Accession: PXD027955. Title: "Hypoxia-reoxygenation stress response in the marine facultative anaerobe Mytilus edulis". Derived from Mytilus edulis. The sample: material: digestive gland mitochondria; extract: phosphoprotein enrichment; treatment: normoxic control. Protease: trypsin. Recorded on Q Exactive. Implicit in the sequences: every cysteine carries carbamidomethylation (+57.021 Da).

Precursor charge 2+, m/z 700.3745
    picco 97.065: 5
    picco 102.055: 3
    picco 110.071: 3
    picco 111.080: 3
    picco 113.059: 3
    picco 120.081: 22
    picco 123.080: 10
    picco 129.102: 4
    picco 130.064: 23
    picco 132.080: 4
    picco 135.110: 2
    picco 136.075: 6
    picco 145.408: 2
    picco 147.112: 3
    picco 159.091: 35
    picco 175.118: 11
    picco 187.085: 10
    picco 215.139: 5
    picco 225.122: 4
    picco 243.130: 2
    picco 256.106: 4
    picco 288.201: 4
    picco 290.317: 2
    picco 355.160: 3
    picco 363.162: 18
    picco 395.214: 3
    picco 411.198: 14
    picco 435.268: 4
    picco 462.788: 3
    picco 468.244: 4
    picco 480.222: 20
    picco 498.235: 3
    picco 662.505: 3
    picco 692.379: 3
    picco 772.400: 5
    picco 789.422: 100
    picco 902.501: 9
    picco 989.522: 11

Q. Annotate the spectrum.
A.
175.118 → y(1) +R
435.268 → y(3) +LF
692.379 → y(5) +QE
789.422 → y(6) +P
395.214 → y(6)²⁺
902.501 → y(7) +L
989.522 → y(8) +S
225.122 → b(2) +[Gln->pyro-Glu]-QI
411.198 → b(3) +W
498.235 → b(4) +S
772.400 → y(6)-NH3
480.222 → b(4)-H2O
355.160 → internal PQE
468.244 → internal LPQE
102.055 → Imm-E
120.081 → Imm-F
159.091 → Imm-W

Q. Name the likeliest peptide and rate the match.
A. [Gln->pyro-Glu]-QIWSLPQELFR (99%)